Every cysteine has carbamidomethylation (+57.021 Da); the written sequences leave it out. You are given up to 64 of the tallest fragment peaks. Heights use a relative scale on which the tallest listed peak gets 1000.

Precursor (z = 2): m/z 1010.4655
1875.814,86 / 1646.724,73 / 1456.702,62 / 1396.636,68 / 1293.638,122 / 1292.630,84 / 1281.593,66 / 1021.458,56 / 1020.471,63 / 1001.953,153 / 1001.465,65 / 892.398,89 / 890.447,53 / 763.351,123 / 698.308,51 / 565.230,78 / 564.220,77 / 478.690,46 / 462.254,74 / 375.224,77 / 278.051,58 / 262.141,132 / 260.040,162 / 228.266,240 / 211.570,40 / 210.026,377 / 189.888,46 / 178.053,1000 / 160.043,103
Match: RAECFVEQFNNYSIDK (99%)
Chemical formula: C88H130N24O29S
Calculated monoisotopic mass: 2018.9156 Da
Error: +0.4 ppm
Intensity explained: 26%
Bond coverage: 8 of 15
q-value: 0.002
Residues the ladder does not order: R1-V6, F9-N10, D15-K16
Peak labels: 262.141 (y2+ +DK) | 375.224 (y3+ +I) | 462.254 (y4+ +S) | 763.351 (b6+) | 892.398 (b7+ +E) | 1020.471 (b8+ +Q) | 1281.593 (b10+ +FN) | 698.308 (b11++ +N) | 1646.724 (y13-NH3+) | 1001.465 (precursor-H2O++) | 1001.953 (precursor-NH3++)

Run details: Material from Temnothorax nylanderi was analysed. Protease for the digest: trypsin. These are HCD spectra acquired on Q Exactive HF.